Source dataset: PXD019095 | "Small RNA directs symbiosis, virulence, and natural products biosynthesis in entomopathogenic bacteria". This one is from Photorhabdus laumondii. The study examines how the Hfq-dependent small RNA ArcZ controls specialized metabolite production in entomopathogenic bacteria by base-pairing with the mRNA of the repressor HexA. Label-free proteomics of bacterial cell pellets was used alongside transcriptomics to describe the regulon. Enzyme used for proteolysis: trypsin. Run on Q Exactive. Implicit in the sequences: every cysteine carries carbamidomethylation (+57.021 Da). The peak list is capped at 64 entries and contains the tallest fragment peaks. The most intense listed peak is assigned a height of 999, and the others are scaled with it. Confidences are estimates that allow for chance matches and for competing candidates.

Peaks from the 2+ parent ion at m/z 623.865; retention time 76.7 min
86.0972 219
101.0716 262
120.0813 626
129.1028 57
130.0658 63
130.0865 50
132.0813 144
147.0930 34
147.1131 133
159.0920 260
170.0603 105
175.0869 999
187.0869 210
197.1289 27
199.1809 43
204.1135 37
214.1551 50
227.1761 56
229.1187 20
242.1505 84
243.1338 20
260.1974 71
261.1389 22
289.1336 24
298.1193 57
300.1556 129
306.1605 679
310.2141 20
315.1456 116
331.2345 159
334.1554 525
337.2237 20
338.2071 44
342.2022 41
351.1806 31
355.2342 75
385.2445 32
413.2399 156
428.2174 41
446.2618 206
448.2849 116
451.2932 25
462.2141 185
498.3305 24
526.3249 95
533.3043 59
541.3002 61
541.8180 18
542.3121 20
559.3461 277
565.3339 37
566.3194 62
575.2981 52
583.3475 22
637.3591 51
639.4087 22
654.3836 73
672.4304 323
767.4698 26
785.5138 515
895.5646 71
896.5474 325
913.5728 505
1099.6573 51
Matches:
* FWQLIIDALK: 99%
PTMs: none
Calculated monoisotopic mass: 1245.7121 Da
From protein: Ribonucleoside hydrolase (rihB, A0A6L9JLJ7)
Location: 300-309
Protein's organism: Photorhabdus laumondii
Precursor neutral mass: 1245.715 Da
Order not fixed by the main ion series: none
Peak identities: 306.1605 (a_2), 120.0813 (immonium F), 334.1554 (b_2), 785.5138 (y_7), 913.5728 (y_8), 896.5474 (y_8-NH3), 672.4304 (y_6), 559.3461 (y_5), 101.0716 (immonium Q), 159.0920 (immonium W), 86.0972 (immonium L/I), 446.2618 (y_4), 462.2141 (b_3), 331.2345 (y_3), 413.2399 (internal IIDA), 147.1131 (y_1), 300.1556 (internal IDA), 315.1456 (internal WQ), 448.2849 (y_8-H2O²⁺), 242.1505 (internal QL), 355.2342 (internal QLI), 895.5646 (y_8-H2O), 260.1974 (y_2), 129.1028 (y_1-H2O), 227.1761 (internal LI), 575.2981 (b_4), 1099.6573 (y_9), 214.1551 (internal QL-CO), 130.0865 (y_1-NH3), 199.1809 (internal LI-CO), 342.2022 (internal IID), 229.1187 (internal ID), 542.3121 (y_9-NH3²⁺ M+1), 541.8180 (y_9-NH3²⁺)